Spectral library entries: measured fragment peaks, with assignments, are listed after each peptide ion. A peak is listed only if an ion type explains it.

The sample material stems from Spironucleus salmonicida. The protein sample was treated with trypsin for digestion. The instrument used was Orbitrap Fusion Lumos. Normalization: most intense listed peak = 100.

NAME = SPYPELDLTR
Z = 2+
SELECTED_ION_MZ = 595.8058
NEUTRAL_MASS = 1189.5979
|MZ|rel. int.|annotation|
|---:|---:|---:|
|136.075|19|imm(Y)|
|157.096|9|a2|
|175.118|2|y1|
|185.091|15|b2|
|199.107|2|internal PE-CO|
|227.101|3|internal PE|
|233.127|5|internal PY-CO|
|261.122|3|internal PY|
|330.143|3|b3-H2O|
|348.154|6|b3|
|389.249|9|y3|
|422.230|18|y7²⁺|
|455.211|3|internal PELD|
|503.761|4|y8²⁺|
|504.275|6|y4|
|568.294|1|internal PELDL|
|617.358|12|y5|
|746.400|15|y6|
|825.440|1|y7-H2O|
|826.429|3|y7-NH3|
|843.453|100|y7|
|1006.516|22|y8|
Confidence: confident

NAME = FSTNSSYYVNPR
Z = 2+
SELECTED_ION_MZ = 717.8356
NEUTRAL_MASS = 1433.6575
|MZ|rel. int.|annotation|
|---:|---:|---:|
|120.080|42|imm(F)|
|175.118|9|y1|
|207.112|25|a2|
|216.097|10|internal TN|
|217.096|14|b2-H2O|
|235.107|14|b2|
|255.143|9|y2-NH3|
|272.171|48|y2|
|303.129|8|internal STN|
|318.143|12|b3-H2O|
|386.213|60|y3|
|485.280|41|y4|
|648.343|95|y5|
|811.405|69|y6|
|898.435|97|y7|
|985.467|100|y8|
|1082.486|22|y9-NH3|
|1099.513|53|y9|
|1200.561|36|y10|
|1287.593|10|y11|
|1288.597|11|y11 M+1|
Confidence: confident

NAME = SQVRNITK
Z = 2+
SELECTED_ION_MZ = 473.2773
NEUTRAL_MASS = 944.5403
|MZ|rel. int.|annotation|
|---:|---:|---:|
|129.102|62|y1-H2O|
|130.086|14|y1-NH3|
|147.113|57|y1|
|216.098|20|b2|
|248.160|25|y2|
|349.699|18|b6²⁺|
|429.760|17|y7²⁺|
|464.769|17|precursor-NH3²⁺|
|585.310|100|b5|
|670.399|75|a6|
|698.395|97|b6|
|730.457|54|y6|
|799.440|63|b7|
Confidence: confident

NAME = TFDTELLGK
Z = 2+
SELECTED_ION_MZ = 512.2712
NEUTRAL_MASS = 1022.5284
|MZ|rel. int.|annotation|
|---:|---:|---:|
|120.080|16|imm(F)|
|129.102|4|y1-H2O|
|147.112|3|y1|
|204.133|17|y2|
|221.127|100|a2|
|249.122|8|b2|
|317.217|19|y3|
|328.111|8|internal DTE-H2O|
|346.123|20|internal DTE|
|430.301|7|y4|
|459.206|18|internal DTEL|
|660.389|18|y6|
|757.402|6|y7-H2O|
|775.417|58|y7|
|922.486|9|y8|
Confidence: confident

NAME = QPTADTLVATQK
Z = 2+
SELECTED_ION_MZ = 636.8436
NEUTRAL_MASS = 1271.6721
|MZ|rel. int.|annotation|
|---:|---:|---:|
|129.102|9|y1-H2O|
|130.086|3|y1-NH3|
|145.096|3|internal TA-CO|
|147.112|4|y1|
|173.091|7|internal TA|
|208.107|18|b2-H2O|
|209.091|10|b2-NH3|
|257.159|3|y2-H2O|
|258.143|9|y2-NH3|
|275.170|9|y2|
|288.118|9|internal TAD|
|310.138|22|b3-NH3|
|376.218|20|y3|
|381.175|8|b4-NH3|
|429.243|10|y4-H2O|
|447.254|32|y4|
|495.216|11|b5-H2O|
|496.200|3|b5-NH3|
|546.322|23|y5|
|597.249|19|b6-NH3|
|627.835|100|precursor-H2O²⁺|
|659.407|16|y6|
|709.349|10|b7-H2O|
|760.454|24|y7|
|808.414|17|b8-H2O|
|857.468|9|y8-H2O|
|875.479|35|y8|
|879.456|16|b9-H2O|
|946.520|13|y9|
|980.506|8|b10-H2O|
|1047.564|16|y10|
|1108.562|8|b11-H2O|
Confidence: confident